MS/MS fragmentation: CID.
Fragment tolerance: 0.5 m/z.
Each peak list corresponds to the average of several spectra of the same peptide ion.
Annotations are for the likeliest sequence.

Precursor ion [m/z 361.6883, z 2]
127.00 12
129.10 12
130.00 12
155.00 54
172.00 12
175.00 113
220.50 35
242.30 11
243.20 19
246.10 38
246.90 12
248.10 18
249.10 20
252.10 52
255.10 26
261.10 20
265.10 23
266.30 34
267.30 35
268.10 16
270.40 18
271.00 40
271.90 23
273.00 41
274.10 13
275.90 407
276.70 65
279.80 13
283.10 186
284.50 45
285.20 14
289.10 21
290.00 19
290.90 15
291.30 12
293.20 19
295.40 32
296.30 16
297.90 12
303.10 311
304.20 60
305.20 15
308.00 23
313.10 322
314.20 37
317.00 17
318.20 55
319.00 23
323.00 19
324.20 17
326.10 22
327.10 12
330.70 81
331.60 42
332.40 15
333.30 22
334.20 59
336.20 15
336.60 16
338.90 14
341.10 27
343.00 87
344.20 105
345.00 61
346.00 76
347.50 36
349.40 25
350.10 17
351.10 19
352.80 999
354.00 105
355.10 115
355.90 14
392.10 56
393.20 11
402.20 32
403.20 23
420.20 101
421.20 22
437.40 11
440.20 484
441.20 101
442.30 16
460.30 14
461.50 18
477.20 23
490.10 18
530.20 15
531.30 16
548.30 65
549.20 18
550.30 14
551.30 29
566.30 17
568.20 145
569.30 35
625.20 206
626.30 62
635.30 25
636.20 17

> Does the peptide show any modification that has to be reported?
Nope.

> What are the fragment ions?
b2+ (155.00) | y1+ (175.00) | y2+ (246.10) | a3+ (255.10) | b3-H2O+ (265.10) | b3+ (283.10) | y3+ (303.10) | y6++ (313.10) | precursor-H2O++ (352.80) | b4-H2O+ (402.20) | b4+ (420.20) | b4+ M+1 (421.20) | y4+ (440.20) | y4+ M+1 (441.20) | b5+ (477.20) | b6+ (548.30) | b6+ M+1 (549.20) | y5+ (568.20) | y5+ M+1 (569.30) | y6+ (625.20) | y6+ M+1 (626.30)

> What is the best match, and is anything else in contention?
PGQHGAR
Estimated confidence: confident

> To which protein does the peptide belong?
Small ribosomal subunit protein uS4 (rpsD, P0A7V8), residues 38 to 44.

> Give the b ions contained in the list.
b2, b3, b4, b5 and b6.

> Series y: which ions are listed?
y1, y2, y3, y4, y5 and y6.